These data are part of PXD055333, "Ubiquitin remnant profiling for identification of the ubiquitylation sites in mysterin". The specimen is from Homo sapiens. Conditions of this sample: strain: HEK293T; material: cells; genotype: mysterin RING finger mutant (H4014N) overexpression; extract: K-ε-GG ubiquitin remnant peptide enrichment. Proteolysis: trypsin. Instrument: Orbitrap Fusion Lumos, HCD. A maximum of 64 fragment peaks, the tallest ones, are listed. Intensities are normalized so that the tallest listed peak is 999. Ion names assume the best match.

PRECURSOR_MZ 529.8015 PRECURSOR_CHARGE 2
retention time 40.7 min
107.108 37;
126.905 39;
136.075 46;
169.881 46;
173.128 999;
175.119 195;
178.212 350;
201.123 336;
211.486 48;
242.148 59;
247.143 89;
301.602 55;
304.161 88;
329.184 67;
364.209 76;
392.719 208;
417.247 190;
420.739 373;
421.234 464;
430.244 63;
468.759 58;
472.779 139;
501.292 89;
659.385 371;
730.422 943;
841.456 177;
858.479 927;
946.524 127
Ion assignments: {"y1": 175.119, "y2": 304.161, "y3": 417.247, "y4": 659.385, "y5": 730.422, "y6": 858.479, "b2": 201.123, "b3": 329.184, "y6-NH3": 841.456, "y6-H2O^2": 420.739, "y6-NH3^2": 421.234, "a2": 173.128, "internal LQ": 242.148}
Proposed sequence: SLQAK(+114.04)LER (99%)
Calculated monoisotopic mass: 1057.5880 Da
Explained intensity: 78%
From protein: Nuclear pore complex protein Nup155 (NUP155, O75694)
Protein positions: 1382-1389
Species: Homo sapiens
Neutral mass: 1057.588 Da
Order not fixed by the main ion series: S1-L2